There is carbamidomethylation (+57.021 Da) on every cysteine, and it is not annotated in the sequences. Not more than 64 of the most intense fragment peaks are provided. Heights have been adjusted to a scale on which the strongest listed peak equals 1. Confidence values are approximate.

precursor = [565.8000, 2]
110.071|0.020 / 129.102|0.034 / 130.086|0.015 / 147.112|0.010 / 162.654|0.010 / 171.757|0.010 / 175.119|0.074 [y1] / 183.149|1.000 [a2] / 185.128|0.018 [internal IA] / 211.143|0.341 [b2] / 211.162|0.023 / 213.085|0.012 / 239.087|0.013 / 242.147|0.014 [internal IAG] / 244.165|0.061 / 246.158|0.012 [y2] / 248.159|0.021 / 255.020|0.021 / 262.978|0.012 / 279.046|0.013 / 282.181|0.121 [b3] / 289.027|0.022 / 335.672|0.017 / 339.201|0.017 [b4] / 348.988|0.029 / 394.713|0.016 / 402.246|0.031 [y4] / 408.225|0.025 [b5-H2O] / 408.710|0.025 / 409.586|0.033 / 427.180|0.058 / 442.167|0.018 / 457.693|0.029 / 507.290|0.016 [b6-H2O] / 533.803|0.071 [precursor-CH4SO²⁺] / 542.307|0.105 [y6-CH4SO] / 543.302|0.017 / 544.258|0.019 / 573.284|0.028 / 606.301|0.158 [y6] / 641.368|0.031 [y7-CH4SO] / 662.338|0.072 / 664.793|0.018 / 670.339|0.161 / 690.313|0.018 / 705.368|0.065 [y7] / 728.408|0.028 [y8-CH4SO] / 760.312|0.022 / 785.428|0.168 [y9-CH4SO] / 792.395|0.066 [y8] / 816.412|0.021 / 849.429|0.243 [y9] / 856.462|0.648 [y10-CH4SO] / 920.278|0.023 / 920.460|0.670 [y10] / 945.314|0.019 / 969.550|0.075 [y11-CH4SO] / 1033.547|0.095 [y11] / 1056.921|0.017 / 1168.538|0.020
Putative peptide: PIAGSVGM(ox)GVAR [99%]
Molecular formula: C47H83N15O15S; Calculated mass: 1129.5914 Da; Backbone bonds with an ion: 9 of 11; Protein: Protein Smaug homolog 2 (SAMD4B, Q5PRF9); Precursor neutral mass: 1129.585 Da

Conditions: The sample was sourced from Homo sapiens. These are HCD spectra.